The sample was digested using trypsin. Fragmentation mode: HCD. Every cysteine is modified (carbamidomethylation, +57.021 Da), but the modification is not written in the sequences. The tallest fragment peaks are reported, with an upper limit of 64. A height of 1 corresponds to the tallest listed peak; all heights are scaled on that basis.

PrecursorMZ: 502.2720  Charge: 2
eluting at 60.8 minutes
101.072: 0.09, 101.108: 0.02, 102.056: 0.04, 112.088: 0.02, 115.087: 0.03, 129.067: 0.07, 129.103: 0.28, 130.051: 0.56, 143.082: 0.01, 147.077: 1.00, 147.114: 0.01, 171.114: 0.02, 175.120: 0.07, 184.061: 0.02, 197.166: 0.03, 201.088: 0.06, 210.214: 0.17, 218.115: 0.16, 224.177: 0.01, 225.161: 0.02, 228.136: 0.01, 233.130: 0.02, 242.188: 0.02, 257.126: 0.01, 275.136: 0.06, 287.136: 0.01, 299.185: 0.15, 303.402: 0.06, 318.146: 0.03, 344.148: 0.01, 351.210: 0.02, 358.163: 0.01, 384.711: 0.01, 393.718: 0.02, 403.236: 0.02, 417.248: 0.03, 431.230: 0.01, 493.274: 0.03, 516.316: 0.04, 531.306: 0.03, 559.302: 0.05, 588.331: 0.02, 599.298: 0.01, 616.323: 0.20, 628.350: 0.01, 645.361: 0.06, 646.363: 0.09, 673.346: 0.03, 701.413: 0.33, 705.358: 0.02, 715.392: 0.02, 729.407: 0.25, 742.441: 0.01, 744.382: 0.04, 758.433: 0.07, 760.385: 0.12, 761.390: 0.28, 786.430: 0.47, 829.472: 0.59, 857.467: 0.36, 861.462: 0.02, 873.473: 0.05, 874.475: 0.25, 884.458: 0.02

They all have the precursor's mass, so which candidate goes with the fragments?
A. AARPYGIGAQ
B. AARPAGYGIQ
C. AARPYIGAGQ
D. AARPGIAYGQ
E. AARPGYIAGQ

A
Matched b and y ions stand at 14 for A, 8 for B, 10 for C, 7 for D and 10 for E.

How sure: very strong, 99%
Labelled peaks: 101.072 is imm(Q), 112.088 is imm(R-NH3), 115.087 is a(2), 129.067 is y(1)-H2O, 130.051 is y(1)-NH3, 143.082 is b(2), 147.077 is y(1), 171.114 is int(GI), 201.088 is y(2)-NH3, 218.115 is y(2), 228.136 is int(GIG), 257.126 is y(3)-H2O, 275.136 is y(3), 299.185 is b(3), 318.146 is int(PYG), 384.711 is b(8)-H2O(2+), 393.718 is b(8)(2+), 431.230 is y(8)(2+), 531.306 is a(5), 559.302 is b(5), 588.331 is a(6), 599.298 is b(6)-NH3, 616.323 is b(6), 701.413 is a(7), 705.358 is y(7), 729.407 is b(7), 758.433 is a(8), 786.430 is b(8), 829.472 is a(9), 857.467 is b(9), 861.462 is y(8)